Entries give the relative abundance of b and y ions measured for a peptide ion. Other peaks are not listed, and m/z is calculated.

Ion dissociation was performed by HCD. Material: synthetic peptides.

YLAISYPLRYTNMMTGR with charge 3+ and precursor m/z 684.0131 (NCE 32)
887.442 100 y15²⁺
795.382 54 y13²⁺
851.924 27 y14²⁺
277.155 22 b2
670.334 13 y11²⁺
943.984 11 y16²⁺
751.866 11 y12²⁺
348.192 9 b3
175.119 5 y1
973.423 4 y8

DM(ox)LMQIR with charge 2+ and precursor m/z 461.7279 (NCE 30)
660.386 100 y5
547.302 67 y4
263.070 43 b2
416.262 24 y3
175.119 15 y1
376.154 10 b3
288.203 10 y2

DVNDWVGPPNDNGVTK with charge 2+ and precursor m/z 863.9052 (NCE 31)
998.490 100 y10
941.469 51 y9
1097.559 27 y11
444.173 24 b4
215.103 16 b2
630.252 15 b5
844.416 11 y8
518.293 10 y5
329.146 10 b3
1283.638 6 y12
248.160 5 y2
729.320 5 b6
404.250 4 y4
633.320 4 y6
786.342 4 b7
147.113 3 y1
1398.665 2 y13
471.238 2 y9²⁺
747.363 2 y7

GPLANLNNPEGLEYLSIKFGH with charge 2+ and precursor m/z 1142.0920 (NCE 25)
1489.769 100 y13
488.262 100 y4
688.378 91 y6
1008.513 61 y18²⁺
360.167 56 y3
794.416 51 b8
964.525 48 y8
972.994 44 y17²⁺
1263.673 43 y11
1065.055 40 y19²⁺
1093.568 38 y9
801.462 36 y7
156.077 26 y1
213.098 26 y2
601.346 25 y5
1020.511 25 b10
1036.047 23 b19²⁺
1064.557 22 b20²⁺
1603.812 22 y14
1717.854 20 y15
566.330 19 b6
453.246 17 b5
1319.659 16 b13
1190.616 15 b12
680.373 14 b7
915.973 14 y16²⁺
1113.581 14 y20²⁺
1595.806 13 b15
339.203 12 b4
268.166 10 b3
1206.652 7 y10
802.409 6 y14²⁺
1077.532 6 b11
1392.716 5 y12
859.431 5 y15²⁺

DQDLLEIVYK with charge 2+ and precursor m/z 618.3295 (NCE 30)
992.566 100 y8
359.120 99 b3
764.455 83 y6
310.176 82 y2
244.093 81 b2
651.371 60 y5
409.245 44 y3
877.539 41 y7
522.329 28 y4
147.113 24 y1
472.204 20 b4
714.330 10 b6
827.415 5 b7
585.288 4 b5
926.483 2 b8

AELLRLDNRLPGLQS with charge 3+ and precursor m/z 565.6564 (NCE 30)
731.430 100 b13²⁺
674.888 56 b12²⁺
795.460 35 b14²⁺
747.941 20 y13²⁺
106.050 20 y1
201.087 18 b2
541.309 12 b9²⁺
597.851 8 b10²⁺
811.467 7 b7
234.108 6 y2
691.399 5 y12²⁺
812.462 5 y14²⁺
501.267 3 y5
583.356 2 b5
314.171 2 b3
646.378 2 b11²⁺
634.857 2 y11²⁺
884.495 1 y8
406.237 1 b7²⁺
614.351 1 y6
556.807 1 y10²⁺
427.255 1 b4
292.182 1 b5²⁺

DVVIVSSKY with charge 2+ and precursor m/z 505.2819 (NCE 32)
215.103 100 b2
583.309 59 y5
314.171 48 b3
484.240 45 y4
696.393 40 y6
795.461 33 y7
310.176 27 y2
182.081 20 y1
397.208 16 y3
427.255 11 b4
526.324 2 b5

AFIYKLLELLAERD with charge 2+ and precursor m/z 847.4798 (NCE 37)
219.113 100 b2
1071.604 65 y9
958.520 63 y8
1199.699 35 y10
290.146 34 y2
332.197 32 b3
845.436 28 y7
716.394 23 y6
1362.763 18 y11
603.310 17 y5
419.188 12 y3
134.045 9 y1

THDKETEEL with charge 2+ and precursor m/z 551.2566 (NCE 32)
239.114 100 b2
500.733 54 y8²⁺
132.102 54 y1
863.399 52 y7
841.369 47 b7
485.709 38 b8²⁺
421.188 29 b7²⁺
611.278 28 b5
970.411 26 b8
712.326 25 b6
354.141 22 b3
482.236 10 b4
306.143 9 b5²⁺

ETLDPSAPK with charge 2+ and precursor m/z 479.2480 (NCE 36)
499.287 100 y5
244.166 89 y2
315.203 20 y3
614.314 17 y6
402.235 13 y4
250.147 12 y5²⁺
147.113 10 y1
727.398 7 y7
231.098 5 b2
828.446 2 y8

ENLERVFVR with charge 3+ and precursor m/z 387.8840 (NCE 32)
403.238 100 y6²⁺
459.780 94 y7²⁺
338.716 72 y5²⁺
421.256 65 y3
175.119 60 y1
274.187 35 y2
520.324 30 y4
516.801 30 y8²⁺
244.093 2 b2
211.132 1 y3²⁺
260.666 1 y4²⁺